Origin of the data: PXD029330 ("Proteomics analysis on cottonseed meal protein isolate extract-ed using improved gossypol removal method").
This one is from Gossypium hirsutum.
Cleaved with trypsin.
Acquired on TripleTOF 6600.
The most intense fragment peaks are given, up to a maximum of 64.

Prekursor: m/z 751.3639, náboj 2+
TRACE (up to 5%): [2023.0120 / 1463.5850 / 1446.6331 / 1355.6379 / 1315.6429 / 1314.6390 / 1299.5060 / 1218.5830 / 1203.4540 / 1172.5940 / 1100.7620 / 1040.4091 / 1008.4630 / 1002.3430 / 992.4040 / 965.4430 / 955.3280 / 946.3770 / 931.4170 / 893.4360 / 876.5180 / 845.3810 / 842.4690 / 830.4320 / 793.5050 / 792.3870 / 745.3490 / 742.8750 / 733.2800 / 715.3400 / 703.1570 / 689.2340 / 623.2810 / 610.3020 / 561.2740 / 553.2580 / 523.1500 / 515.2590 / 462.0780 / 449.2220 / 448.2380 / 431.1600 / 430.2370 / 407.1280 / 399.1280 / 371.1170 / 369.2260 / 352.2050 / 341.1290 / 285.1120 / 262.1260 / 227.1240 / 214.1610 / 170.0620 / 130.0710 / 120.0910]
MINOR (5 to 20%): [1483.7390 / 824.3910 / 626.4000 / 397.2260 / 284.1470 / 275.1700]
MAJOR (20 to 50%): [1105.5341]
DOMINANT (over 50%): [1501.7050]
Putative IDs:
1. WPLPDTAVSMEQK: strong
Chemical formula: C67H104N16O21S
Monoisotopic mass: 1500.7283 Da
Cleavages seen: 8 of 12
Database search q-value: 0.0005
Residues the ladder does not order: A7-E11
Peak annotations: 275.1700: y2; 792.3870: y7; 893.4360: y8; 1008.4630: y9; 1105.5341: y10; 553.2580: y10(2+); 1218.5830: y11; 1315.6429: y12; 397.2260: b3; 1355.6379: b12; 369.2260: a3